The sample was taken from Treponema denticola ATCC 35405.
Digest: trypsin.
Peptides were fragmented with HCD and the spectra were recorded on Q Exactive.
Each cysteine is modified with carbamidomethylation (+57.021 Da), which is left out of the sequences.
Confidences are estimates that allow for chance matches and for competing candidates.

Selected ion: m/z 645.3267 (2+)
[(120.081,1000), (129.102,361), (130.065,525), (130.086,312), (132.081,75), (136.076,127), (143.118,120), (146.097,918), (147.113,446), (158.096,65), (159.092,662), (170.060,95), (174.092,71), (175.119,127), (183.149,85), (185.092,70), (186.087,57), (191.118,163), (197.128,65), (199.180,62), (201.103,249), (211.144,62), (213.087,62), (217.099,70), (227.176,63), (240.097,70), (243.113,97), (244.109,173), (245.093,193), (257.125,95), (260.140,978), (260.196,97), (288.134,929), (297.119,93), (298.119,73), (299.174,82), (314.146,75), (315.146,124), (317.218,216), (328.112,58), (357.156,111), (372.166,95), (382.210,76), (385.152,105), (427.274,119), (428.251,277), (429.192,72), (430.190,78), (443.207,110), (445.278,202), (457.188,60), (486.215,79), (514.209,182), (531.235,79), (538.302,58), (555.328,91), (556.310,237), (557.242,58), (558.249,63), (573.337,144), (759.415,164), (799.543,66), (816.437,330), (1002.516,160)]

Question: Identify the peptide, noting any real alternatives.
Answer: (+26.02)-FNWGWQQGIK (85%)

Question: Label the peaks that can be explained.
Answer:
120.081: Imm-F
260.140: a2
288.134: b2
146.097: a1
159.092: Imm-W
147.113: y1
129.102: y1-H2O
816.437: y7
130.086: y1-NH3
428.251: y4-NH3
556.310: y5-NH3
317.218: y3
445.278: y4
514.209: b4-NH3
244.109: WG internal
759.415: y6
1002.516: y8
573.337: y5
315.146: WQ internal
443.207: WQQ internal
260.196: y2
257.125: QQ internal
372.166: GWQ internal
299.174: QGI internal
531.235: b4
430.190: WGW internal
314.146: QQG internal
174.092: b1
558.249: WGWQ internal
457.188: b3-NH3
186.087: QG internal

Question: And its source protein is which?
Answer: Membrane lipoprotein TmpC, putative (TDE_1950, Q73LB5), residues 178 to 187.